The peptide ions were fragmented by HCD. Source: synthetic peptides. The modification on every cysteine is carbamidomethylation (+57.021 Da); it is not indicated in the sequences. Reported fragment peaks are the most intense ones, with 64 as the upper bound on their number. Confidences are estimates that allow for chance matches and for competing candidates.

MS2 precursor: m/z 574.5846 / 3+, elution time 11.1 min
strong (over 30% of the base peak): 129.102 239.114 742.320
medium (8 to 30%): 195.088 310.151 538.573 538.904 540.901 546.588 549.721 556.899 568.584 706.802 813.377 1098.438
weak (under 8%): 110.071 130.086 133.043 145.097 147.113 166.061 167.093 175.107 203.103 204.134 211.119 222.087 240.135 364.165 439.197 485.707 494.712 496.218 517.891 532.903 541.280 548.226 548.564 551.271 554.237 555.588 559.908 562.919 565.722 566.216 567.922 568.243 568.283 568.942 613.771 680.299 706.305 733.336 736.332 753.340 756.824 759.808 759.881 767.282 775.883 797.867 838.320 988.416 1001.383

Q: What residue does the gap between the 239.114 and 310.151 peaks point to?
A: Taking the difference yields 71.037, in agreement with alanine (A), residue mass 71.037.

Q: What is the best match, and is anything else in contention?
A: THAGEKPYACNECGK
How sure: near certain, 99%

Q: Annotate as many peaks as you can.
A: [(110.071, "Imm-H"), (129.102, "y1-H2O"), (130.086, "y1-NH3"), (133.043, "Imm-C(cam)"), (147.113, "y1"), (204.134, "y2"), (211.119, "a2"), (239.114, "b2"), (310.151, "b3"), (364.165, "y3"), (496.218, "b5"), (540.901, "y14^3"), (549.721, "y9^2"), (568.584, "prec-H2O^3"), (613.771, "y10^2"), (706.802, "y12^2"), (742.320, "y13^2"), (759.808, "b13^2"), (767.282, "y6"), (838.320, "y7"), (1001.383, "y8"), (1098.438, "y9")]